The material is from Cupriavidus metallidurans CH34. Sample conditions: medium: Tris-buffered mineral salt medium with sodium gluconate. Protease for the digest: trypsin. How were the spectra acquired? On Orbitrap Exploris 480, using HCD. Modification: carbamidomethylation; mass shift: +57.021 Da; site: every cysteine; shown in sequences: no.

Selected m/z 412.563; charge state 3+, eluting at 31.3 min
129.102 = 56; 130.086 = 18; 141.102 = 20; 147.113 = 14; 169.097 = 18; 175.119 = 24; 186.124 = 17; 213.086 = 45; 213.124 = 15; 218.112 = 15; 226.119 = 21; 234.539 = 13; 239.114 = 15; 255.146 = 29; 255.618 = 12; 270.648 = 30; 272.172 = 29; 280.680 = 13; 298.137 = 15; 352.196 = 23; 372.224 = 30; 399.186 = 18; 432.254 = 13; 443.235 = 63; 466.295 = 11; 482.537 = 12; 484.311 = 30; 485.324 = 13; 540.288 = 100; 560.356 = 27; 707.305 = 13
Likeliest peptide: KLIEPDPGNPR [secure, 99%]
Chemical formula: C54H90N16O17; Intensity explained: 45%; Organism: Cupriavidus metallidurans; Stretches of unproven order: K1-E4, P5-D6, G8-N9
Peak identities:
  175.119 y1
  213.086 int(PD)
  255.146 y2-NH3
  270.648 y5²⁺
  272.172 y2
  443.235 y4
  484.311 b4
  540.288 y5